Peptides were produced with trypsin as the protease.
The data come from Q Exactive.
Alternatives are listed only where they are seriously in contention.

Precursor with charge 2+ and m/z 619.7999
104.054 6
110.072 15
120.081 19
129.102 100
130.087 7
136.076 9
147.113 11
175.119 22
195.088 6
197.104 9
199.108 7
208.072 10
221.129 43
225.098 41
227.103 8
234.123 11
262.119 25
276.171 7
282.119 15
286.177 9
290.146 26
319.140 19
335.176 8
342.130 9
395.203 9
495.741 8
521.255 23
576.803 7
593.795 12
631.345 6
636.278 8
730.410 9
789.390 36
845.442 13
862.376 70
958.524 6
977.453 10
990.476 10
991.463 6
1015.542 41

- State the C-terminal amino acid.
  K, lysine.

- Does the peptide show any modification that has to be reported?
  None.

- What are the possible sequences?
  TFKPEDWGMK (confident, 99%)

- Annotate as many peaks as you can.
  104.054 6 immonium M
110.072 15 ?
120.081 19 immonium F
129.102 100 y1-18
130.087 7 y1-17
136.076 9 ?
147.113 11 y1
175.119 22 ?
195.088 6 ?
197.104 9 ?
199.108 7 ?
208.072 10 ?
221.129 43 a2
225.098 41 ?
227.103 8 ?
234.123 11 ?
262.119 25 ?
276.171 7 ?
282.119 15 ?
286.177 9 ?
290.146 26 ?
319.140 19 ?
335.176 8 y3
342.130 9 internal PED
395.203 9 ?
495.741 8 y8^2
521.255 23 y4
576.803 7 ?
593.795 12 ?
631.345 6 ?
636.278 8 y5
730.410 9 ?
789.390 36 ?
845.442 13 ?
862.376 70 y7
958.524 6 ?
977.453 10 ?
990.476 10 y8
991.463 6 ?
1015.542 41 ?

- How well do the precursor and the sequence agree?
  Theoretical m/z 619.7973; mass error +4.1 ppm.

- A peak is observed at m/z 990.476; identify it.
  The signal at m/z 990.476 corresponds to y8, namely the last 8 residues (KPEDWGMK), charge 1+.

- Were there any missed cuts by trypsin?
  Zero.